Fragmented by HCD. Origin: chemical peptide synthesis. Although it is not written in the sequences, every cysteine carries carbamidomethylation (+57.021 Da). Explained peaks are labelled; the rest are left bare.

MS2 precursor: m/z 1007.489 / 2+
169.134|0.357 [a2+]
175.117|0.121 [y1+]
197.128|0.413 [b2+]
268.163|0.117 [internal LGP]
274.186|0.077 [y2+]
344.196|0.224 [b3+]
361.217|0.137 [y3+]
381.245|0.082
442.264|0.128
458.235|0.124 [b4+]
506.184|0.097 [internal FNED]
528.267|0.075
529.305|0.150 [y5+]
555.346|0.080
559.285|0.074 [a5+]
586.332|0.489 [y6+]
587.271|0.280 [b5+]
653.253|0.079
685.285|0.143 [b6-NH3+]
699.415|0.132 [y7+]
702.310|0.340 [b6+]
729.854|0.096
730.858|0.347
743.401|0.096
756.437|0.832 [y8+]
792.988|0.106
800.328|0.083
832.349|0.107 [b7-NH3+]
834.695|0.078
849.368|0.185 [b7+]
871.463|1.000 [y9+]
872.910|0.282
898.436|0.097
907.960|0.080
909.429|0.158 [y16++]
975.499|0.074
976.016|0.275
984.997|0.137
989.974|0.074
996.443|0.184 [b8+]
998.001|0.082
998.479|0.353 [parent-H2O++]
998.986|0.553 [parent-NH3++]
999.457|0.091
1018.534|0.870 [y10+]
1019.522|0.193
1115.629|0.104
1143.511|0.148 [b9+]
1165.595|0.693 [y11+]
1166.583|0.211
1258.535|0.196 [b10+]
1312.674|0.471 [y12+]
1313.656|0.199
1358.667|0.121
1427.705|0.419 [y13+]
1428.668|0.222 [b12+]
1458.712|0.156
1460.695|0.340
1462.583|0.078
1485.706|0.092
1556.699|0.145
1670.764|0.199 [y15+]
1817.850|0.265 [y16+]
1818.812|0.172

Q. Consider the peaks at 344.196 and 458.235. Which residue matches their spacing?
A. The gap comes to 114.039. The residue that fits is asparagine (N), residue mass 114.043.

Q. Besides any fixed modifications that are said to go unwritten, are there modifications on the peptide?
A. No.

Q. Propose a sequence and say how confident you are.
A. PVFNEDFFFDGLGPASVR
Match confidence: 0.99
Other contenders: none

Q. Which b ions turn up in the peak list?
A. b2, b3, b4, b5, b6, b7, b8, b9, b10 and b12.